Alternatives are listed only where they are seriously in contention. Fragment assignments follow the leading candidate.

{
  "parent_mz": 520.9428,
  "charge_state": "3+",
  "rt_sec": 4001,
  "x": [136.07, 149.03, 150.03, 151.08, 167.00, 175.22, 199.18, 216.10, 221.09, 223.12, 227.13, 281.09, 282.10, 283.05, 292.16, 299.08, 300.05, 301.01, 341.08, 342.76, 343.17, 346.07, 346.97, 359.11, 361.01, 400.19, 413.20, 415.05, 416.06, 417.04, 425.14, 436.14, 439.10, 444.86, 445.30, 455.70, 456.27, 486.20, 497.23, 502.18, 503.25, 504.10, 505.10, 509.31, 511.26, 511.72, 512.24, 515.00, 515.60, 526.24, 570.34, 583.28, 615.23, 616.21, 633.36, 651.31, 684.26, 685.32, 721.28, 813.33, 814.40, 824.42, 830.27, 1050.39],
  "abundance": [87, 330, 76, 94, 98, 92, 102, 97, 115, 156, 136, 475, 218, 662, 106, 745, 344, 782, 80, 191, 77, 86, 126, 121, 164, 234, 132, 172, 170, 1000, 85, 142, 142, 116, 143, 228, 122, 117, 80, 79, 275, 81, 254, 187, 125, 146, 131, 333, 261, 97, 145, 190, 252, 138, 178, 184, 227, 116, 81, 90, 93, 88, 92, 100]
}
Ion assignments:
175.22	y1 +R
413.20	y3 +TH
526.24	y4 +L
583.28	y5 +G
292.16	y5++
684.26	y6 +T
342.76	y6++
813.33	y7 +E
455.70	y8++ +P
512.24	y9++ +I
651.31	b6
633.36	b6-H2O
439.10	b8++ or y12-H2O+++
509.31	b10-H2O++ or y4-NH3
515.00	p-H2O+++
685.32	y6 isotope
Best candidate: EVHATIPETGLTHR
Certainty: 0.99
Mods: none; Molecular formula: C67H109N21O22; Precursor error: +0.6 ppm; Intensity explained: 21%; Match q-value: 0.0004; From protein: Nuclear exosome regulator NRDE2 (Nrde2, Q80XC6); Protein positions: 1066-1079; Species: Mus musculus; Observed mass: 1559.807 Da

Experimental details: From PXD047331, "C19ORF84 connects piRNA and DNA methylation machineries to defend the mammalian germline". Sampled organism(s): Mus musculus. The study examines how the piRNA pathway directs DNA methylation of young transposons in the male mouse germline, identifying C19ORF84 as a partner of SPOCD1 that links it to the de novo methylation machinery. Immunoprecipitation-mass spectrometry of tagged germline proteins was used to define interactors; this run is an HA-tagged DNMT3L pull-down. Enzyme: trypsin. Instrument: Orbitrap Fusion Lumos, HCD. Fragment tolerance: 0.5 m/z.